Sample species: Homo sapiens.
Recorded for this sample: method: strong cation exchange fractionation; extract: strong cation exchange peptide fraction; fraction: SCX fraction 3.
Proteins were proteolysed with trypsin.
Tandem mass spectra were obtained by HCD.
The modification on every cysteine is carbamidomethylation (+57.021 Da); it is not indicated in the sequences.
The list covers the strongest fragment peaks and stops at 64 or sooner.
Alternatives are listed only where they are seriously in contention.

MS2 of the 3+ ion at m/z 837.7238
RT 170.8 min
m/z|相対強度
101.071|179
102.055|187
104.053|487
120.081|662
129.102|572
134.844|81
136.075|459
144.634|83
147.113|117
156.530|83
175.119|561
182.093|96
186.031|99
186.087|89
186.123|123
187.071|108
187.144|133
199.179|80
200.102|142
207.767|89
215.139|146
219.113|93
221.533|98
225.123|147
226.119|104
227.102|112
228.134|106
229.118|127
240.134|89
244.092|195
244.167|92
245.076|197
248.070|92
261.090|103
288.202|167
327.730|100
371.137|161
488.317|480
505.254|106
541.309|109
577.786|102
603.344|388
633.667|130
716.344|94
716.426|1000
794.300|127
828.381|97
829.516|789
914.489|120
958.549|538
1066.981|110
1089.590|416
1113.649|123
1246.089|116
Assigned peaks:
| m/z | ion |
|---|---|
| 101.07 | imm(Q) |
| 102.06 | a1 |
| 104.05 | imm(M) |
| 120.08 | imm(F) |
| 175.12 | y1 |
| 186.09 | internal AN |
| 200.10 | internal AQ |
| 215.14 | a2 |
| 219.11 | internal FA |
| 225.12 | b2-H2O |
| 229.12 | internal LD |
| 244.09 | internal DQ |
| 245.08 | internal DE |
| 261.09 | internal ME |
| 288.20 | y2 |
| 488.32 | y4 |
| 603.34 | y5 |
| 716.43 | y6 |
| 794.30 | b6 |
| 829.52 | y7 |
| 958.55 | y8 |
| 1089.59 | y9 |
Proposed sequence: ELDECFAQANDQMEILDSLIR isolated at M+1
Reliability: 90%
Other candidates: none
Calculated monoisotopic mass: 2509.1465 Da
Share of listed intensity explained: 63%
From protein: Desmoplakin (DSP, P15924)
Residues: 106-126
Species: Homo sapiens
Measured neutral mass: 2510.150 Da (M+1 peak)
Order taken from the database: E1-F6, A7-Q12, S18-L19